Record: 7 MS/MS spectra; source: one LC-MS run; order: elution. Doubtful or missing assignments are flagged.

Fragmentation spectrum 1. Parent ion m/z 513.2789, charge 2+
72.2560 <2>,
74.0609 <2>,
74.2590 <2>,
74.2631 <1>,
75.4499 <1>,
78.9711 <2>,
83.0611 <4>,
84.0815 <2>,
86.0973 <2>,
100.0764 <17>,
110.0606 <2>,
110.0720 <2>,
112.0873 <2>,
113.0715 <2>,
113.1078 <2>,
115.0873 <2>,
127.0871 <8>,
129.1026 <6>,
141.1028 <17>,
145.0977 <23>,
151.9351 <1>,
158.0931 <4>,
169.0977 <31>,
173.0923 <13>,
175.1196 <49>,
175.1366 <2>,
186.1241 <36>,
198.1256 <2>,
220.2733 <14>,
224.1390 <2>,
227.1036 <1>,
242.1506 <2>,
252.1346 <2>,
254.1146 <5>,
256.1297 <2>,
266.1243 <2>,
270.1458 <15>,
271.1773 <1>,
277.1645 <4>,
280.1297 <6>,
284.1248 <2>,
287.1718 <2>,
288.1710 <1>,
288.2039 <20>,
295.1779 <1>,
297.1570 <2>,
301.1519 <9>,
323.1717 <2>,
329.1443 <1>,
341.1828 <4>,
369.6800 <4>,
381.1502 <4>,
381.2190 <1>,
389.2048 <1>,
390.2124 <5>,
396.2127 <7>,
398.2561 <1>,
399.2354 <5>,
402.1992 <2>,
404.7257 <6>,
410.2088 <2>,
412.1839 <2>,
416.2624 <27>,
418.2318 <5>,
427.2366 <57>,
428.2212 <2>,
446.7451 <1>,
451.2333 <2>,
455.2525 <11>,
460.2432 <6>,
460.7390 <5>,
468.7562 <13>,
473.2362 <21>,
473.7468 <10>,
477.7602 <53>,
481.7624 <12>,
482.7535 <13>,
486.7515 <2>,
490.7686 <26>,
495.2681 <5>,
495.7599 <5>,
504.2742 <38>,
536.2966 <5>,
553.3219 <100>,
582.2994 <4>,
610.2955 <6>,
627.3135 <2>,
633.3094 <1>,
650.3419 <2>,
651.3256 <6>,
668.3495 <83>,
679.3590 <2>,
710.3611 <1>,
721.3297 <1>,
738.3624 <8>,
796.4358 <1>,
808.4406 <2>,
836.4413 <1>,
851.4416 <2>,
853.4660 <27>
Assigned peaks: y1 +R at 175.1196 | y2 +I at 288.2039 | y3 +Q at 416.2624 | y4 +H at 553.3219 | y4++ at 277.1645 | y5 +D at 668.3495 | y6 +K(cam) at 853.4660 | y6++ at 427.2366 | y7++ +T at 477.7602 | b2 +AT at 173.0923 | b4 +K(cam)D at 473.2362 | b5 +H at 610.2955 | b6++ +Q at 369.6800 | b7 +I at 851.4416 | y1-NH3 at 158.0931 | y2-NH3 at 271.1773 | y3-NH3 at 399.2354 | y4-NH3 at 536.2966 | y5-H2O at 650.3419 | y5-NH3 at 651.3256 | y6-NH3 at 836.4413 | y6-H2O++ at 418.2318 | y7-H2O++ at 468.7562 | b3-NH3 at 341.1828 | b6-NH3 at 721.3297 | a2 at 145.0977 | a5 at 582.2994 | prec-H2O++ at 504.2742 | int. QI at 242.1506 | int. HQ at 266.1243 | int. TK(cam) at 287.1718 | int. K(cam)D at 301.1519 | int. DHQ at 381.1502 | int. TK(cam)D at 402.1992 | imm T at 74.0609 | imm L/I at 86.0973 | imm H at 110.0720 | imm R-NH3 at 112.0873
Peptide candidates:
* ATK(cam)DHQIR, leaning

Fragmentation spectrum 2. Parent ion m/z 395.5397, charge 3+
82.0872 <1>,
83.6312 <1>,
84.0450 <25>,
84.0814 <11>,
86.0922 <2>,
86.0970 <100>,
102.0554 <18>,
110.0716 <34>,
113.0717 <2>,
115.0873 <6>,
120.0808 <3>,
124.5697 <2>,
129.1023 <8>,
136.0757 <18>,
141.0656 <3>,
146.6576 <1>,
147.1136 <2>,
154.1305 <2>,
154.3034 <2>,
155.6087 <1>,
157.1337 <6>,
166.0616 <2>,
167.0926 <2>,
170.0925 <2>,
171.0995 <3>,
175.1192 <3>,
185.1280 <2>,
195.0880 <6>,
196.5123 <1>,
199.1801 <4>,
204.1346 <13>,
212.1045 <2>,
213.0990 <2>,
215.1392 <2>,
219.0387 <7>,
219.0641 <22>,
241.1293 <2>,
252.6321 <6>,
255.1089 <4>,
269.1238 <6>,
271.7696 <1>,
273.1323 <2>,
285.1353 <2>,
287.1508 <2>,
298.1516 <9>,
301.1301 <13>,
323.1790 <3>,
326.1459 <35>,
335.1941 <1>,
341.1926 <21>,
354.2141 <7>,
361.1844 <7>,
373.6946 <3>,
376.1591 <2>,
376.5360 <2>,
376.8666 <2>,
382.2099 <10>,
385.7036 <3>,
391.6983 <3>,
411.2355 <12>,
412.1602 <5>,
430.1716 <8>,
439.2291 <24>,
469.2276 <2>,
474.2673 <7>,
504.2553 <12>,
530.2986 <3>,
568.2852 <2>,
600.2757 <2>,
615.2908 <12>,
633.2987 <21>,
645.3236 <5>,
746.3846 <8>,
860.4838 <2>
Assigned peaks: y1 +K at 147.1136 | y2 +G at 204.1346 | y3 +H at 341.1926 | y3++ at 171.0995 | y4 +Y at 504.2553 | y4++ at 252.6321 | y5 +E at 633.2987 | y6 +I at 746.3846 | y6++ at 373.6946 | y11+++ at 376.5360 | b4 at 255.1089 | b5 +A at 326.1459 | b6 +I at 439.2291 | y1-H2O at 129.1023 | y5-H2O at 615.2908 | a3 at 170.0925 | a5 at 298.1516 | a6 at 411.2355 | int. GT(-h2o)-CO at 113.0717 | int. GT(-h2o) at 141.0656 | int. AI-CO at 157.1337 | int. HG-CO at 167.0926 | int. AI at 185.1280 | int. HG at 195.0880 | int. T(-h2o)GA at 212.1045 | int. GT(-h2o)GA at 269.1238 | int. YH-CO at 273.1323 | int. YH at 301.1301 | int. EYH-H2O at 412.1602 | int. EYH at 430.1716 | imm E-H2O at 84.0450 | imm K-NH3 at 84.0814 | imm L/I at 86.0970 | imm E at 102.0554 | imm H at 110.0716 | imm Y at 136.0757 | y11+++ isotope at 376.8666
Peptide candidates:
* GGT(-h2o)GAIIEYHGK, leaning

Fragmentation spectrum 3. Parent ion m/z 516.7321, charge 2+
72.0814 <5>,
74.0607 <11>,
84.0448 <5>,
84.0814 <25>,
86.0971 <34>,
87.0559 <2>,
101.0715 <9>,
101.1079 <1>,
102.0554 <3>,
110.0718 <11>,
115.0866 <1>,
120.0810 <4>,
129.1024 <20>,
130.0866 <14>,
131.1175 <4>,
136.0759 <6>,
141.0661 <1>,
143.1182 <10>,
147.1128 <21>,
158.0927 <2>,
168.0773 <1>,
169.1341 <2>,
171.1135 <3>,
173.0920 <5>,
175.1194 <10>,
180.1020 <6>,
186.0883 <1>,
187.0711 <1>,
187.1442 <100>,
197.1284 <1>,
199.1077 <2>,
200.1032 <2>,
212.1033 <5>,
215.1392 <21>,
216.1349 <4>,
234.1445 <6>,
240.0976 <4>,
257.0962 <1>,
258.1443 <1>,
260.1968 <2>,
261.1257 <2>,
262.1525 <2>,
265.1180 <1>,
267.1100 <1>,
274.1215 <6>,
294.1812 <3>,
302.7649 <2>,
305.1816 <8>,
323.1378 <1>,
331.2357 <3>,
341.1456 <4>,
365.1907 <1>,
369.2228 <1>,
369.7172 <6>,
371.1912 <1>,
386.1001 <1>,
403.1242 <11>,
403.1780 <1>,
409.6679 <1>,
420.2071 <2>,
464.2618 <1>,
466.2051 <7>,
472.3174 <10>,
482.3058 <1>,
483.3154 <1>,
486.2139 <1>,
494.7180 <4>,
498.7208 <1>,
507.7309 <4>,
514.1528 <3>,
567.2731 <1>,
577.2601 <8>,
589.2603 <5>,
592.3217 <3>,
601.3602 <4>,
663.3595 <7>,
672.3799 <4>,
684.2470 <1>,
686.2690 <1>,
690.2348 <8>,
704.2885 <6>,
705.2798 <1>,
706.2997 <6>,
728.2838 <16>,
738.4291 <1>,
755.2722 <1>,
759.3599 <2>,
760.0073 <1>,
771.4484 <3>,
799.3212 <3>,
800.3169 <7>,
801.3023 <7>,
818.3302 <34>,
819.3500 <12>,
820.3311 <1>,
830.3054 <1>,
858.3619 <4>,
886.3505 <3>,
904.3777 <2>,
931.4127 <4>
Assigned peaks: y1 +K at 147.1128 | y2 +S at 234.1445 | y3 +A at 305.1816 | y4 +D at 420.2071 | y5 +F at 567.2731 | y6 +D(na) at 704.2885 | y7 +N at 818.3302 | y7++ at 409.6679 | y8 +L at 931.4127 | y8++ at 466.2051 | b2 +TL at 215.1392 | b6 at 728.2838 | b7 +A at 799.3212 | b8 +S at 886.3505 | y1-H2O at 129.1024 | y1-NH3 at 130.0866 | y2-H2O at 216.1349 | y4-NH3 at 403.1780 | y6-H2O at 686.2690 | y7-H2O at 800.3169 | y7-NH3 at 801.3023 | b2-H2O at 197.1284 | a1 at 74.0607 | a2 at 187.1442 | a8 at 858.3619 | prec-H2O++ at 507.7309 | int. DA at 187.0711 | int. ND(na)FD at 514.1528 | imm K-NH3 at 84.0814 | imm L/I at 86.0971 | imm N at 87.0559 | imm K at 101.1079 | imm F at 120.0810
Peptide candidates:
* TLNDFDASK + a sodium ion in place of a proton (+21.982 Da) (site open), fairly confident

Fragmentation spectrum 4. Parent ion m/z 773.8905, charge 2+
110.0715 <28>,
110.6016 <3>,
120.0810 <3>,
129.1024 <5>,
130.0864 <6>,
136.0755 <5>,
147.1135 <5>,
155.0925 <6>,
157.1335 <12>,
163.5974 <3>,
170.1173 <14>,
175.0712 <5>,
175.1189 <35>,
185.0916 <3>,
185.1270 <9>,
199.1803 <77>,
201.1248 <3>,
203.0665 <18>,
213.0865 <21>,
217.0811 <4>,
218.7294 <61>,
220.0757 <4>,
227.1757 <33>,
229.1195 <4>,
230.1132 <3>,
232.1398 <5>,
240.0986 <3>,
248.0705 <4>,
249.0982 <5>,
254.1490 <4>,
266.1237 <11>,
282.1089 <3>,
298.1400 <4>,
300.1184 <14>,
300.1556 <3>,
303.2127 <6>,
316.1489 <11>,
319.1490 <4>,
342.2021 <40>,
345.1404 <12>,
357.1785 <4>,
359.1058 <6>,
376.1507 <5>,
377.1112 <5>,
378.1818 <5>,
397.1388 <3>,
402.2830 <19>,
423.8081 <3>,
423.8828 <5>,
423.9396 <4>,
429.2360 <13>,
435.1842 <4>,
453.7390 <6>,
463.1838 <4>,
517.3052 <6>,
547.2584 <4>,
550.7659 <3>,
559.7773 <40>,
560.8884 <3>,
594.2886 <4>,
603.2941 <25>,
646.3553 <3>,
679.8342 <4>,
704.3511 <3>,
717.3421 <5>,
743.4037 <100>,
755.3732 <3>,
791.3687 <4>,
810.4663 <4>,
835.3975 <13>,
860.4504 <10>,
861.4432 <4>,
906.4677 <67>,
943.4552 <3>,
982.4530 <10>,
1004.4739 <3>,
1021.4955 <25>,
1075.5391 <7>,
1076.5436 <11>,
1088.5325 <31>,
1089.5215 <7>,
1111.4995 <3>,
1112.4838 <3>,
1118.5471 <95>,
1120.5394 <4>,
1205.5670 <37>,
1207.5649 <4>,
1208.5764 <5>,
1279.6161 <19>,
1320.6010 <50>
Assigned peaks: y1 +K at 147.1135 | y3 +VK(fo) at 402.2830 | y4 +D at 517.3052 | y5 +E at 646.3553 | y6 +P at 743.4037 | y7 +Y at 906.4677 | y7++ at 453.7390 | y8 +D at 1021.4955 | y9 +P at 1118.5471 | y9++ at 559.7773 | y10 +S at 1205.5670 | y10++ at 603.2941 | y11 +D at 1320.6010 | y12++ +L at 717.3421 | b2 +LL at 227.1757 | b3 +D at 342.2021 | b4 +S at 429.2360 | y1-H2O at 129.1024 | y1-NH3 at 130.0864 | y8-NH3 at 1004.4739 | y9-H2O++ at 550.7659 | y10-H2O++ at 594.2886 | a2 at 199.1803 | int. DS-CO at 175.0712 | int. LD-CO at 201.1248 | int. DS at 203.0665 | int. LD at 229.1195 | int. PDY at 376.1507 | int. SPDY at 463.1838 | imm Y at 136.0755
Peptide candidates:
* LLDSPDYPEDVK(fo)K, fairly confident
Precursor error: +6.6 ppm
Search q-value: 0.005
Organism: Drosophila melanogaster
Order taken from the database: V11-K12

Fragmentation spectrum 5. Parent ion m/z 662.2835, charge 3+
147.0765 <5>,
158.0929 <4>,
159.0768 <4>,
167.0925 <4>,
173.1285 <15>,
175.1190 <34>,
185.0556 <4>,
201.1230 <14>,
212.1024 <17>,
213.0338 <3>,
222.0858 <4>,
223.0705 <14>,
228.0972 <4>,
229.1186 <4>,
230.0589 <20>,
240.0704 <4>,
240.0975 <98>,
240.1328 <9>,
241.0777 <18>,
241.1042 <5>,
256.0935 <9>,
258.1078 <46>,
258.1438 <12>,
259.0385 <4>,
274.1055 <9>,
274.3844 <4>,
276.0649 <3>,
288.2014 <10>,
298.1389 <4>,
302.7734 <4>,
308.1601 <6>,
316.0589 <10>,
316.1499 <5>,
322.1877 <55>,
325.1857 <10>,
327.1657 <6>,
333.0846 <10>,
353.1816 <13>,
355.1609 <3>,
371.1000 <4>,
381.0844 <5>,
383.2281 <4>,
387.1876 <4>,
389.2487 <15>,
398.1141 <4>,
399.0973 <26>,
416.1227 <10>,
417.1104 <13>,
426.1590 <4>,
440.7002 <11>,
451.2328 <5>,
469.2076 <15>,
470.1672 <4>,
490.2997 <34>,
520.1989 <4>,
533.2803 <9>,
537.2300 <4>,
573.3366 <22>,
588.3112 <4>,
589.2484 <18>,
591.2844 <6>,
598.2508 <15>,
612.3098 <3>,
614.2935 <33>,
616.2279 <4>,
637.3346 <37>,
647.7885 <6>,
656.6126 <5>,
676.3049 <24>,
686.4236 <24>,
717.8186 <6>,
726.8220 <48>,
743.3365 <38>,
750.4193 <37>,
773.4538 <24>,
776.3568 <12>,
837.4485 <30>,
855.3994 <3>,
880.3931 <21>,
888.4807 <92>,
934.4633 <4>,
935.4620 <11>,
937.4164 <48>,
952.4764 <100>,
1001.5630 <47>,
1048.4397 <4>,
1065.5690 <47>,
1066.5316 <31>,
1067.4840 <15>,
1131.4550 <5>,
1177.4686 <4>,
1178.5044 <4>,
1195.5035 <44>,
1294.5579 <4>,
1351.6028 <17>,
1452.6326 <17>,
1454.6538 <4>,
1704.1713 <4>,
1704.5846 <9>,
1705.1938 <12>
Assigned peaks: y1 +R at 175.1190 | y2 +F at 322.1877 | y3 +E at 451.2328 | y4 +Y at 614.2935 | y5 +E at 743.3365 | y6 +H at 880.3931 | y6++ at 440.7002 | y7 +G at 937.4164 | y7++ at 469.2076 | y9 +EE at 1195.5035 | y9++ at 598.2508 | y10 +V at 1294.5579 | y10++ at 647.7885 | y11 +G at 1351.6028 | y11++ at 676.3049 | y12 +T at 1452.6326 | y12++ at 726.8220 | y13++ +V at 776.3568 | y15++ +GT at 855.3994 | b2 +C(cam)N(deam) at 276.0649 | b3 +G at 333.0846 | b10 at 1048.4397 | y1-NH3 at 158.0929 | y9-H2O++ at 589.2484 | y12-H2O++ at 717.8186 | b2-NH3 at 259.0385 | b3-NH3 at 316.0589 | b4-H2O at 416.1227 | b4-NH3 at 417.1104 | prec-NH3+++ at 656.6126 | int. GTV-H2O at 240.1328 | int. N(deam)GT-H2O at 256.0935 | int. GTV at 258.1438 | int. N(deam)GT at 274.1055 | int. TGVE at 387.1876
Peptide candidates:
* C(cam)N(deam)GTVTGVEEGHEYEFR, confident
Precursor error: +0.9 ppm
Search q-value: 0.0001
Organism: Drosophila melanogaster
Order taken from the database: C1-N2

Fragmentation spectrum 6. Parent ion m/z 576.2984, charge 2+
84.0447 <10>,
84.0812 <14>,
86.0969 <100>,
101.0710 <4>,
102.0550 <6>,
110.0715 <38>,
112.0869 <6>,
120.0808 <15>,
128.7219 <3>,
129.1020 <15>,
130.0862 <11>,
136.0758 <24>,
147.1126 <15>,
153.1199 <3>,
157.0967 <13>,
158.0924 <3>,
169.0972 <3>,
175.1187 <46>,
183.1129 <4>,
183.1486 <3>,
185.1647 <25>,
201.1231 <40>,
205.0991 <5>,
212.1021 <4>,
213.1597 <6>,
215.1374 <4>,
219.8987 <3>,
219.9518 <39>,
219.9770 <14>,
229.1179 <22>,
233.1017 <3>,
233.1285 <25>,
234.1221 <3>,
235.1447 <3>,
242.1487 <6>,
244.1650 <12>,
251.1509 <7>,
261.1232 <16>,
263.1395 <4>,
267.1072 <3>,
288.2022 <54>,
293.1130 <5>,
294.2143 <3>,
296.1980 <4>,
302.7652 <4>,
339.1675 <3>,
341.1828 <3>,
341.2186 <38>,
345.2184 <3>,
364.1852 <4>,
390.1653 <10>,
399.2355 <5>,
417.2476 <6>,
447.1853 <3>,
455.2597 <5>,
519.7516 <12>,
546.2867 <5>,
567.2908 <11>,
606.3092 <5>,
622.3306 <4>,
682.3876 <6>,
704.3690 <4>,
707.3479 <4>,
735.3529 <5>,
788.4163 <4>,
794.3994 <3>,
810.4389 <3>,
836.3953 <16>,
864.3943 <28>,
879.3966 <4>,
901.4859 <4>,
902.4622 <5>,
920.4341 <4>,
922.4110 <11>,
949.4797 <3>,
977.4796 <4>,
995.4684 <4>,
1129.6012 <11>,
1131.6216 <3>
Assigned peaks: y1 +R at 175.1187 | y2 +L at 288.2022 | y3 +E at 417.2476 | y4 +E at 546.2867 | y6 +LE at 788.4163 | y8++ +VE(na) at 519.7516 | b2 +IV at 213.1597 | b3 +E(na) at 364.1852 | b5 +LE at 606.3092 | b6 +E at 735.3529 | b7 +E at 864.3943 | b8 +L at 977.4796 | y1-NH3 at 158.0924 | y3-H2O at 399.2355 | y7-NH3 at 922.4110 | a2 at 185.1647 | a7 at 836.3953 | a8 at 949.4797 | prec-H2O++ at 567.2908 | imm E-H2O at 84.0447 | imm L/I at 86.0969 | imm E at 102.0550 | imm R-NH3 at 112.0869
Peptide candidates:
* IVELEEELR with a sodium ion in place of a proton (+21.982 Da); the site is not settled, fairly confident

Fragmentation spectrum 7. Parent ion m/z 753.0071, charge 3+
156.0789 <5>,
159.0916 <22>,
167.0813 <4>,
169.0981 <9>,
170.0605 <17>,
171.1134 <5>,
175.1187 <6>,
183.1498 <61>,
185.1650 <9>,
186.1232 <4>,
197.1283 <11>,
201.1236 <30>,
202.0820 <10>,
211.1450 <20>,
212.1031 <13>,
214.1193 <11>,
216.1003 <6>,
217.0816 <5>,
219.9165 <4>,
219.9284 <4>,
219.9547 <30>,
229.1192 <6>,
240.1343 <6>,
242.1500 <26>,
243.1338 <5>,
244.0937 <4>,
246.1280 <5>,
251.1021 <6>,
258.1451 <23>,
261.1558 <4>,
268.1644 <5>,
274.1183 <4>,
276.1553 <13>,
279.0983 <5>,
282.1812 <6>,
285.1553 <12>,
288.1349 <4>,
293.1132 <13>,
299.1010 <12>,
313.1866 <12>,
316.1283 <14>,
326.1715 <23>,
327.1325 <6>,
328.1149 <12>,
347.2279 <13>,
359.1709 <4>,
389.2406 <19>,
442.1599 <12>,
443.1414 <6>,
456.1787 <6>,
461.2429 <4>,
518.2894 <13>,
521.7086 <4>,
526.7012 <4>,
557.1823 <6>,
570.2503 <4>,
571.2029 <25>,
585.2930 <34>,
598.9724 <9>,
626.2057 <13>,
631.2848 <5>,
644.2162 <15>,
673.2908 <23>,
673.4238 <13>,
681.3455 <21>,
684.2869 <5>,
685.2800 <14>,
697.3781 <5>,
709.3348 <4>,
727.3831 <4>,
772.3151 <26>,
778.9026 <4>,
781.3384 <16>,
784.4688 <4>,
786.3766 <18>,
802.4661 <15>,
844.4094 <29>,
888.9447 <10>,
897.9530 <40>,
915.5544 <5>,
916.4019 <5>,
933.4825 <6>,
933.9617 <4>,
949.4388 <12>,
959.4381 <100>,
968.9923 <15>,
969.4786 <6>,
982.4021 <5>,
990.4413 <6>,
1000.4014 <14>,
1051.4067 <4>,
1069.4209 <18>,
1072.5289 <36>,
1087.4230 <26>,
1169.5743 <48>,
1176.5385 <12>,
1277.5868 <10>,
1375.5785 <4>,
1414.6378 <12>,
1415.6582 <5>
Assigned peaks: y2 +EK at 276.1553 | y3 +I at 389.2406 | y5 +YE at 681.3455 | y6 +Y at 844.4094 | y7 +D at 959.4381 | y8 +I at 1072.5289 | y9 +P at 1169.5743 | y9++ at 585.2930 | b2 +WE at 316.1283 | b9 at 1000.4014 | b10 +S at 1087.4230 | y2-H2O at 258.1451 | b9-H2O at 982.4021 | b10-H2O at 1069.4209 | a2 at 288.1349 | int. GGS at 202.0820 | int. PID at 326.1715 | int. PDD at 328.1149 | int. DYY at 442.1599 | int. PDDD at 443.1414 | int. YYE at 456.1787 | int. PDDDGG at 557.1823 | int. DYYE at 571.2029 | int. PIDYYE at 781.3384 | imm W at 159.0916
Peptide candidates:
* WEKPDDDGGSPIDYYEIEK selected as M+1, confident
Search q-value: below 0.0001
Organism: Drosophila melanogaster
Order taken from the database: W1-E2, K3-G9, Y15-E16, E18-K19

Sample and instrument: Organism of origin: Drosophila melanogaster. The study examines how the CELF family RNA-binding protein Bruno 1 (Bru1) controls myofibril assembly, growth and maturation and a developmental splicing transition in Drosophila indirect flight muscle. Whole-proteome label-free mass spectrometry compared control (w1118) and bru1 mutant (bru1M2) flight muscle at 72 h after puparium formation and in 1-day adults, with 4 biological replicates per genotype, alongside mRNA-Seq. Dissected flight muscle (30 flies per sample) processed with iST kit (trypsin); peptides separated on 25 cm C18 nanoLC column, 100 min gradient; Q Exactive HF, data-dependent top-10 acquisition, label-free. Experimental condition: material: flight muscle. The sample was digested using trypsin. The fragmentation method was HCD, and the measurements were made on Q Exactive HF.